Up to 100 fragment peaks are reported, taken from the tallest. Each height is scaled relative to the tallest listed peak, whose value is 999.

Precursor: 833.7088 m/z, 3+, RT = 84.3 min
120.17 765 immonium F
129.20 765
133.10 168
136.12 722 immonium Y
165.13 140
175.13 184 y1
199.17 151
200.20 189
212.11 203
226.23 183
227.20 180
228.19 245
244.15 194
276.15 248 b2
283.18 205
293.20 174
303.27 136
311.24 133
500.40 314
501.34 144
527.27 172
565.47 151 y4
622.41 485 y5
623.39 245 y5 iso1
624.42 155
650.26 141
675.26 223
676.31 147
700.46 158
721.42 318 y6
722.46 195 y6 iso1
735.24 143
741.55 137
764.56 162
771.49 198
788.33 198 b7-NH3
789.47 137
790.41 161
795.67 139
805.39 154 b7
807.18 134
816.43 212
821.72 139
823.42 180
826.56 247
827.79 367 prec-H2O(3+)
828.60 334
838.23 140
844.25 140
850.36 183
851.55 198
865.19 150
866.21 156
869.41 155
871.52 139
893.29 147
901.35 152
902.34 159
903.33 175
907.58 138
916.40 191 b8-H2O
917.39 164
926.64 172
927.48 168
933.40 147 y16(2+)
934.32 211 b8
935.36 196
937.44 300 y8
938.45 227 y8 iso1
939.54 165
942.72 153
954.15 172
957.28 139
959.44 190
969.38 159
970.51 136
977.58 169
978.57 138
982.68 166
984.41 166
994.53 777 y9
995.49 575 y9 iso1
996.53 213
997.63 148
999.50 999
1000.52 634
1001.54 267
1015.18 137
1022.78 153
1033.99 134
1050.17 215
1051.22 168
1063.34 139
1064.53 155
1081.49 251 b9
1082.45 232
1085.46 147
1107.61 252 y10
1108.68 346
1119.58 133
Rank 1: FQLEDDGEFYM(ox)IGSEVGNYLR selected as M+1
Match probability: 50%
Other contenders: FQ(deam)LEDDGEFYM(ox)IGSEVGNYLR [5%]
Neutral mass: 2498.105 Da (M+1 peak)

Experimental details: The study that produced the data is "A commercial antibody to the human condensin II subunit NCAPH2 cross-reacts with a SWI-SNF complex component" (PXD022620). Biological source: Homo sapiens. Digestion of the proteins employed trypsin. Note that fragmentation was by HCD. Low-resolution MS/MS; allow 0.5 m/z on fragment masses.